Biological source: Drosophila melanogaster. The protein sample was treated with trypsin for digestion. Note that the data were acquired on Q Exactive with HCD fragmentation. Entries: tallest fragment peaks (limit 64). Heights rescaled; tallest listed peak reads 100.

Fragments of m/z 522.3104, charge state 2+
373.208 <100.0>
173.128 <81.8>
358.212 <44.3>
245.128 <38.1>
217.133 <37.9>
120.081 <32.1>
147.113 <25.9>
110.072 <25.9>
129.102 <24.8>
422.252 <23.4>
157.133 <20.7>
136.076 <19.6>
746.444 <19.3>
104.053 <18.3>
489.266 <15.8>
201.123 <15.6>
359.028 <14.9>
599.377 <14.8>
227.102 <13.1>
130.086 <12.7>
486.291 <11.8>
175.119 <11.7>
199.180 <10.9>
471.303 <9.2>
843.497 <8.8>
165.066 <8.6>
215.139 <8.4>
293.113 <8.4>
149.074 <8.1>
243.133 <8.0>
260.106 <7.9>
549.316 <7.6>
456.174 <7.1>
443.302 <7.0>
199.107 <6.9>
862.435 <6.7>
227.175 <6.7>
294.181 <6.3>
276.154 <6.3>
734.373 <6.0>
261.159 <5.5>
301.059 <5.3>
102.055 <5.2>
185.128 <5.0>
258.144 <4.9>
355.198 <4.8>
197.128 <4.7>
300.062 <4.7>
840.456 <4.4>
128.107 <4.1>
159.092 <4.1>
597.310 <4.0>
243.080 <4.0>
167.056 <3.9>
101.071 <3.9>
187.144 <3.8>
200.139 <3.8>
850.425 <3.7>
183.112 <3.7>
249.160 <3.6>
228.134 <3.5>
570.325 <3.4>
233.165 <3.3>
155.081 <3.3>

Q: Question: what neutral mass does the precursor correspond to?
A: Taking the proton mass 1.00728 off the m/z and then multiplying by 2 gives 1042.606 Da.

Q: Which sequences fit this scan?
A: SLPFLIPEK - very high, 99%

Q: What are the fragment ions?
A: imm(E) 102.06 | imm(F) 120.08 | y1-H2O 129.10 | y1-NH3 130.09 | y1 147.11 | a2 173.13 | b2-H2O 183.11 | int PE-CO 199.11 | int LI-CO 199.18 | b2 201.12 | int PF-CO 217.13 | int PE 227.10 | int LI 227.18 | int FL-CO 233.17 | int PF 245.13 | y2-H2O 258.14 | int FL 261.16 | y2 276.15 | y3-H2O 355.20 | int LPF 358.21 | y3 373.21 | y7²⁺ 422.25 | y4 486.29 | y5 599.38 | y6 746.44 | y7 843.50